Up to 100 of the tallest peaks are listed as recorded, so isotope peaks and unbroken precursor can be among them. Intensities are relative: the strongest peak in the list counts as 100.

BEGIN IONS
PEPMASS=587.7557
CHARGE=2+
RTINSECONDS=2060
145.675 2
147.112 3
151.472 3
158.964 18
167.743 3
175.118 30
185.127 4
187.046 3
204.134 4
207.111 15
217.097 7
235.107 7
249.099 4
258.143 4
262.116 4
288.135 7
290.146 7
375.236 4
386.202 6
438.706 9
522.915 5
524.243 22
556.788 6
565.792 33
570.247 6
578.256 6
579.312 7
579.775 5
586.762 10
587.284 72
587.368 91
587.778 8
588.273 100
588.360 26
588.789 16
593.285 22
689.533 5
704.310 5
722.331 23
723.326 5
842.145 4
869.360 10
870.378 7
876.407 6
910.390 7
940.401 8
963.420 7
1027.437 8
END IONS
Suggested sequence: FSAM[+15.9949]ESSSQGK [99%]
Bond coverage: 7 of 10; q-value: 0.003; Protein: Paternally-expressed gene 3 protein (Peg3, A0A8I5Y6D0); Neutral mass: 1173.497 Da
Peak assignments: y1 = 147.112, y2 = 204.134, a2 = 207.111, b2-H2O = 217.097, b2 = 235.107, b3-H2O = 288.135, y6 = 593.285, y7-H2O = 704.310, y7 = 722.331, y8 = 869.360, y9-CH4SO = 876.407, y9 = 940.401, y10 = 1027.437

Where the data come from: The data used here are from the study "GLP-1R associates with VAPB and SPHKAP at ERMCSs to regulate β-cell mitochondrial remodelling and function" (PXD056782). The sample was obtained from Rattus norvegicus. Sample details: material: beta cell line (insulinoma cells); extract: anti-FLAG co-immunoprecipitate, on-bead tryptic digest. The protease used was trypsin. Spectra were acquired by HCD fragmentation; the instrument was Q Exactive.